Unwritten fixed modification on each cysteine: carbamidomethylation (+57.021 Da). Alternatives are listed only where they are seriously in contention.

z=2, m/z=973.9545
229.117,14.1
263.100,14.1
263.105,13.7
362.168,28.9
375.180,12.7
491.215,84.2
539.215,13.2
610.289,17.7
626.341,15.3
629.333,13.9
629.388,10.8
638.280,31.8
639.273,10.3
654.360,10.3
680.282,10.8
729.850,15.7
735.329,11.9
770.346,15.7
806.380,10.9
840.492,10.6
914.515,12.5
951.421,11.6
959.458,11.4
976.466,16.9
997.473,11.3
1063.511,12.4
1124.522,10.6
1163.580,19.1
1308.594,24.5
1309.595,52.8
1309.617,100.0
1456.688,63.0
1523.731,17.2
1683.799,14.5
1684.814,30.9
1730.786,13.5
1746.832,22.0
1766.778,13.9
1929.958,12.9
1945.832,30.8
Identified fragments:
ion	m/z
y6	770.346
y8	997.473
y11	1309.617
y12	1456.688
y14	1684.814
b2	263.105
b3	362.168
b4	491.215
b5	638.280
b6	735.329
b9	1063.511
y2-H2O	229.117
a5	610.289
Best candidate: DFVEFPSQINEHWALD
Reliability: 0.99
Modifications: none
Calculated monoisotopic mass: 1945.8846 Da
Intensity explained: 50%
Backbone bonds with an ion: 8 of 15
Residues whose order the peaks leave open: D1-F2, S7-Q8, E11-D16

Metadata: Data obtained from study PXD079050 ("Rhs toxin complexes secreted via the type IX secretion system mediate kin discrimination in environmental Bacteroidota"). The sample material stems from Chryseobacterium nematophagum. Conditions of this sample: material: culture supernatant (secreted proteins); time: overnight culture; extract: TCA precipitation. Digestion was done with trypsin. Spectrometer: timsTOF HT.